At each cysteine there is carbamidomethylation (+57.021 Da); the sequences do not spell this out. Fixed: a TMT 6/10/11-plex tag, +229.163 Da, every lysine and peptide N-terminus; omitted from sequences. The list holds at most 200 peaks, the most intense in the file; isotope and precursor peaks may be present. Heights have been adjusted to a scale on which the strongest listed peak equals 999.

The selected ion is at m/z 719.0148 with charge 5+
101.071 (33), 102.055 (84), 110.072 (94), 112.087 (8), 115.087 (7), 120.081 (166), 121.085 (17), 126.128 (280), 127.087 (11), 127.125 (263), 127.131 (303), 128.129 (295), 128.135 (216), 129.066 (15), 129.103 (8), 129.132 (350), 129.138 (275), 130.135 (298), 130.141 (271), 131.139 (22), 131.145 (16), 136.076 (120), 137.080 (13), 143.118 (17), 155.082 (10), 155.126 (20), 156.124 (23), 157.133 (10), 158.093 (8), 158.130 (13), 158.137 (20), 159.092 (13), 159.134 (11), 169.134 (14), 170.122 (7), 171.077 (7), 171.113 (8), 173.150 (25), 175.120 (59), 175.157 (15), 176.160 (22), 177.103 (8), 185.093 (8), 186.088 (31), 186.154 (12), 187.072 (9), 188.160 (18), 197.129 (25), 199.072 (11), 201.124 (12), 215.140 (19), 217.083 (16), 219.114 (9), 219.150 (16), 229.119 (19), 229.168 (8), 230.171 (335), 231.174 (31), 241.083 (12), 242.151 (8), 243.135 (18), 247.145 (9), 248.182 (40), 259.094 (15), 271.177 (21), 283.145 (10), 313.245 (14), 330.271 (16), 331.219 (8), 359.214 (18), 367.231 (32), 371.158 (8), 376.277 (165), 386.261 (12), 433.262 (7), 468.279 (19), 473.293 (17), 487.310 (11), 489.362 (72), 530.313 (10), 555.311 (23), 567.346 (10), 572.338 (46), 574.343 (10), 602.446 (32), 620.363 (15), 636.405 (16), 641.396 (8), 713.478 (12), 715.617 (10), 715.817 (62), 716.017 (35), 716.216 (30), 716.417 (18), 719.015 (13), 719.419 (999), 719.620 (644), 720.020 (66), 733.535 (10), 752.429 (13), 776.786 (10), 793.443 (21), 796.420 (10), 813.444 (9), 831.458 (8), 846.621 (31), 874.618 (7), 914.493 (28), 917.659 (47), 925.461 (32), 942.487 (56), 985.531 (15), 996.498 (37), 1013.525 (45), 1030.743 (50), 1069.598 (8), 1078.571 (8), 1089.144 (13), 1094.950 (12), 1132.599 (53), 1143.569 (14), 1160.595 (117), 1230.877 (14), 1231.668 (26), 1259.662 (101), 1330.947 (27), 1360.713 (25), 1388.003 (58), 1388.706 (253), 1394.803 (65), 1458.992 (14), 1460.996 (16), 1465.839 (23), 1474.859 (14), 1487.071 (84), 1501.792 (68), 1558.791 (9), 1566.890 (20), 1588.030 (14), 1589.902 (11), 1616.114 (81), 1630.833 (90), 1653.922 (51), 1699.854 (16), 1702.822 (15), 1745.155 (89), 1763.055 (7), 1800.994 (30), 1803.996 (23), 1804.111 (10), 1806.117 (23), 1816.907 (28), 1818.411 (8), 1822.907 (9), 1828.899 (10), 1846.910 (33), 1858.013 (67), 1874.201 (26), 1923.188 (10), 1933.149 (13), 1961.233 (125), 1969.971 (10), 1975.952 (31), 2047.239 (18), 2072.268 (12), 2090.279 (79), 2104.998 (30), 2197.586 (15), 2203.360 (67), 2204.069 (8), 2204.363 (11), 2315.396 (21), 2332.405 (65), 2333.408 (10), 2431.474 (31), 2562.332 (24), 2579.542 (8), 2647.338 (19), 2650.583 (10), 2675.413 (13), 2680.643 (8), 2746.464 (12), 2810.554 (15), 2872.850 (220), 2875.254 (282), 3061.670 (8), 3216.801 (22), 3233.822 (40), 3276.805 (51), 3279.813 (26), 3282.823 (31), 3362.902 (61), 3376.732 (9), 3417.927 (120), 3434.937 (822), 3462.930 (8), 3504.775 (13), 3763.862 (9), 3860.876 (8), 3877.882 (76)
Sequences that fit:
1. EGRPSGEAFVELESEEEVKLALKK | 0.98
Formula: C149[13C]16H272N34[15N]4O49 | Calculated monoisotopic mass: 3590.0379 Da | Precursor mass error: -0.1 ppm | Share of listed intensity explained: 49% | Bond coverage: 20 of 23 | From protein: Heterogeneous nuclear ribonucleoprotein H2 (HNRNPH2, P55795) | Organism: Homo sapiens
What each peak is:
129.132  reporter
230.171  tag ion
127.131  reporter
130.135  reporter
128.129  reporter
126.128  reporter
129.138  reporter
130.141  reporter
127.125  reporter
1388.706  b(11)
128.135  reporter
120.081  imm F
376.277  y(1)
1961.233  y(11)
1160.595  b(9)
1259.662  b(10)
1630.833  b(13)
1745.155  y(9)
1487.071  y(7)
102.055  imm E
1616.114  y(8)
2090.279  y(12)
1501.792  b(12)
2203.360  y(13)
2332.405  y(14)
1388.003  y(6)
942.487  b(7)
1132.599  a(9)
1030.743  y(5)
917.659  y(4)
572.338  b(3)
1013.525  b(8)
996.498  b(8)-NH3
1846.910  b(15)
925.461  b(7)-NH3
2431.474  y(15)
846.621  y(3)
1975.952  b(16)
231.174  tag ion 13C
2104.998  b(17)
914.493  a(7)
1874.201  y(10)
1231.668  a(10)
1360.713  a(11)
555.311  b(3)-NH3
131.139  reporter
2315.396  y(14)-NH3
359.214  b(1)
121.085  imm F 13C
131.145  reporter
1699.854  b(14)-H2O
985.531  a(8)
1143.569  b(9)-NH3
719.015  precursor^5
2072.268  y(12)-H2O
2204.363  y(13) 13C
2333.408  y(14) 13C
733.535  y(2)
1828.899  b(15)-H2O
715.617  precursor-NH3^5
796.420  b(6)-NH3
813.444  b(6)
331.219  a(1)
371.158  int. PSGE
2204.069  b(18)
112.087  imm R-NH3

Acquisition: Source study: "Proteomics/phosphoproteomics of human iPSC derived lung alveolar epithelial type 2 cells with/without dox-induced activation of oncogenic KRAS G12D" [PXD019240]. Sample species: Homo sapiens. Conditions of this sample: strain: iPSC line with NKX2-1 GFP and SFTPC tdTomato reporters; material: iPSC-derived alveolar epithelial type 2 cells; genotype: doxycycline-inducible KRAS G12D in AAVS1; extract: whole proteome; tmt mix: doxycycline vs vehicle. The peptides result from digestion with trypsin. For these measurements the instrument was Q Exactive HF-X. Charge deconvolution was applied to those fragments whose charge was readable.